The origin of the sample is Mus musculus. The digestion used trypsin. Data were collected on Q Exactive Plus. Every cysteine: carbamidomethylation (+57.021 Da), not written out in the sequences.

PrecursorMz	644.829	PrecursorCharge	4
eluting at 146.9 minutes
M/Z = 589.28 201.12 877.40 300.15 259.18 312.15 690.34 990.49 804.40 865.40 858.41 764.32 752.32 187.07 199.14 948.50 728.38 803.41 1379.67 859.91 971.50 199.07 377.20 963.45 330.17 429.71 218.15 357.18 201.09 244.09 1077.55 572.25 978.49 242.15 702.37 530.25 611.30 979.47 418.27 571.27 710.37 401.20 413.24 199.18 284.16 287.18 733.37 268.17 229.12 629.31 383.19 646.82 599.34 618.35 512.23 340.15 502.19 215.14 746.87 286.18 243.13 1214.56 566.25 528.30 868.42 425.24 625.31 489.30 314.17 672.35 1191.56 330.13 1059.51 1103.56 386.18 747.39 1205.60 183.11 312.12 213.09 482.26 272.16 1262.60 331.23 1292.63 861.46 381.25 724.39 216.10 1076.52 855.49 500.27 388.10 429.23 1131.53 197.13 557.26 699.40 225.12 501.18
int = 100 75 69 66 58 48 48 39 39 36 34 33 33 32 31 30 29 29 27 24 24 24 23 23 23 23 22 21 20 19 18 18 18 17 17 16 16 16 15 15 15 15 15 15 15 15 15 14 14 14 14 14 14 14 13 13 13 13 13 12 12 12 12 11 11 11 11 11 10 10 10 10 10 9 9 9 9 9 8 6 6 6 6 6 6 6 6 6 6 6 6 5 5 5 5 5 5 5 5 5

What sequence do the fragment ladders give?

For the precursor at m/z 644.829 in charge state 4+, the neutral mass is 2575.287 Da.

y series read C-terminus first; origin at water plus a proton (19.018):
y2 218.15: +199.13 = perhaps A + K (order unknown)
y3 331.23: +113.08 = L/I
y4 418.27: +87.04 = S
y5 489.30: +71.03 = A
y6 618.35: +129.05 = E
y7 733.37: +115.02 = D
y8 861.46: +128.09 = K
y9 948.50: +87.04 = S
y10 1077.55: +129.05 = E
y11 1205.60: +128.05 = Q
y12 1292.63: +87.03 = S
y13 1379.67: +87.04 = S
Last y -> MH+ (whole peptide): 1196.62 = a gap (residues unknown)

Reading the b ions from the N-terminus, with a proton (1.007) as the start:
b2 199.14: +198.13 = perhaps V + V
b3 286.18: +87.04 = S
b5 528.30: +242.12 = perhaps E + L/I, or K + N, or N + Q (order unknown)
b6 599.34: +71.04 = A
b7 728.38: +129.04 = E

Across the two ladders, b 728.38 to the complement of y 1379.67: 469.25 = a gap (residues unknown)

Partial sequence: [gap 198.13]S[gap 242.12]AE[gap 469.25]SSQESKDEASL[gap 199.13]. L = Leu or Ile.

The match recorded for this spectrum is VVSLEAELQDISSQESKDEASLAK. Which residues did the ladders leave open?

VV weighs 198.137, for the gap of 198.13.
LE weighs 242.127, for the gap of 242.12.
LQDI weighs 469.254, for the gap of 469.25.
AK weighs 199.132, for the gap of 199.13.
The whole peptide comes to 2575.286 Da, against 2575.287 measured.

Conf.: firm, 99%
What each peak is: 218.15: y2 | 331.23: y3 | 418.27: y4 | 489.30: y5 | 618.35: y6 | 733.37: y7 | 861.46: y8 | 948.50: y9 | 1077.55: y10 | 1205.60: y11 | 1292.63: y12 | 646.82: y12^2 | 1379.67: y13 | 690.34: y13^2 | 746.87: y14^2 | 804.40: y15^2 | 868.42: y16^2 | 199.14: b2 | 286.18: b3 | 528.30: b5 | 599.34: b6 | 728.38: b7 | 201.12: y2-NH3 | 859.91: y16-NH3^2 | 268.17: b3-H2O | 381.25: b4-H2O | 710.37: b7-H2O | 272.16: internal ASL | 312.12: internal EAE-H2O | 312.15: internal SLE-H2O | 314.17: internal LEA | 330.13: internal EAE | 330.17: internal SLE | 357.18: internal LQD | 401.20: internal SLEA | 429.23: internal VSLE